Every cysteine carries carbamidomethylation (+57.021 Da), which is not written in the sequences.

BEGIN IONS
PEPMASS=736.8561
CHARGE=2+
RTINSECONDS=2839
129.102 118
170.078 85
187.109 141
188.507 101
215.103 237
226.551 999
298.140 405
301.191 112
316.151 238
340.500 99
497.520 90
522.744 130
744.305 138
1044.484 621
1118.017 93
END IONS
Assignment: DVTIPGGNTGMEPGK
P(correct): 90%
Mods: none
Elemental formula: C61H101N17O23S
Monoisotopic mass: 1471.6977 Da
Precursor mass error: -0.0 ppm
Bond coverage: 4 of 14
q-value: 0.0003
Protein match: 60S acidic ribosomal protein P0 (FOMPIDRAFT_1025519, S8DY94)
Residues: 118-132
Neutral mass: 1471.698 Da
Peak annotations:
| m/z | ion |
|---|---|
| 1044.484 | y11 |
| 298.140 | b3-H2O |
| 316.151 | b3 |
| 215.103 | b2 |
| 187.109 | a2 |
| 522.744 | y11 2+ |
| 129.102 | y1-H2O |
| 301.191 | y3 |

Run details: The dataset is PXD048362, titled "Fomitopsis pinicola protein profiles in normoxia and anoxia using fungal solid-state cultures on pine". Taxon: Fomitopsis pinicola. Protein cleavage by trypsin. What were the spectra measured on? Orbitrap Exploris 480.